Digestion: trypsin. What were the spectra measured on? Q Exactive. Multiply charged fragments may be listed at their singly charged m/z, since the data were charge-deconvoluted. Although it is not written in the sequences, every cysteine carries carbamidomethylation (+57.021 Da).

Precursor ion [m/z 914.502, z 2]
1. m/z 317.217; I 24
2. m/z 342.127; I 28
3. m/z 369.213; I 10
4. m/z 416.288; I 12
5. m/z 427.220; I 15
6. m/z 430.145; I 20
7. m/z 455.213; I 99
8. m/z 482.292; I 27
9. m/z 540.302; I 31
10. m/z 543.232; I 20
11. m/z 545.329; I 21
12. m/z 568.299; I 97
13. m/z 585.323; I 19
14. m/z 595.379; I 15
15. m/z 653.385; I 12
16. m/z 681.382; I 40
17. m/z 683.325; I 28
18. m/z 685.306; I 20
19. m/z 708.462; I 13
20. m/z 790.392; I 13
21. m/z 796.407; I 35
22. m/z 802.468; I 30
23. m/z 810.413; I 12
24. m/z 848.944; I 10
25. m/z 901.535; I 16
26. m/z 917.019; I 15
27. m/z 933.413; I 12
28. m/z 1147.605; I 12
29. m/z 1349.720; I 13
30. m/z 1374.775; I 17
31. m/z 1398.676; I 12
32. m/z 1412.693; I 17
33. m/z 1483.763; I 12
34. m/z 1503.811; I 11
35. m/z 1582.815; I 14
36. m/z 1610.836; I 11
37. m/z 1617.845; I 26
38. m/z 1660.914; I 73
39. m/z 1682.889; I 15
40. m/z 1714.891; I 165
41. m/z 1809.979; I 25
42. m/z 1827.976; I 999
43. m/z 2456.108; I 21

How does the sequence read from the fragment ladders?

For precursor m/z 914.502 and charge 2+: neutral mass 1826.989 Da.

From a start of water plus a proton (19.018), the y ions read from the C-terminal end:
y(n) 317.217: +298.199 = unidentified residues
y(n) 416.288: +99.071 = V
y(n) 545.329: +129.041 = E
y(n) 802.468: +257.139 = perhaps E + K, or R + T (order unknown)
y(n) 901.535: +99.067 = V
y(n) 1147.605: +246.070 = perhaps D + M (order unknown)
y(n) 1617.845: +470.240 = unidentified residues
y(n) 1714.891: +97.046 = P
From the last y ion to the intact peptide (MH+): 113.11 = L/I

b series | from N-terminus | start H+ (1.007):
b(n) 455.213: +454.206 = unidentified residues
b(n) 568.299: +113.086 = L/I
b(n) 681.382: +113.083 = L/I
b(n) 796.407: +115.025 = D
b(n) 1412.693: +616.286 = unidentified residues
b(n) 1610.836: +198.143 = tentatively V + V
From: last b ion; to: whole peptide (MH+ - H2O); difference: 199.15 = perhaps A + K (order unknown)

The complement of y 1617.845 lies 244.05 from b 455.213: perhaps D + E (order unknown)
The complement of y 901.535 lies 131.06 from b 796.407: M
The complement of y 317.217 lies 99.05 from b 1610.836: V

Putting the steps together: LP<244.05>LLDMV<257.139>EVV<199.15>. This is not a full sequence. L is written for L/I.

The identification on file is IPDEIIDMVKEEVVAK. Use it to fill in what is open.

DE accounts for the 244.05 gap (calc. 244.070).
KE accounts for the 257.139 gap (calc. 257.138).
AK accounts for the 199.15 gap (calc. 199.132).
Total: 1826.970 Da calculated, 1826.989 Da from the precursor.

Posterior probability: 99%
Annotation: {"y3": 317.217, "y4": 416.288, "y5": 545.329, "y7": 802.468, "y8": 901.535, "y10": 1147.605, "y14": 1617.845, "y15": 1714.891, "b4": 455.213, "b5": 568.299, "b6": 681.382, "b7": 796.407, "b12": 1412.693, "b14": 1610.836, "y15-H2O^2": 848.944, "a4": 427.220, "a5": 540.302, "a6": 653.385, "precursor": 1827.976, "PDE internal": 342.127, "PDEIID internal": 683.325}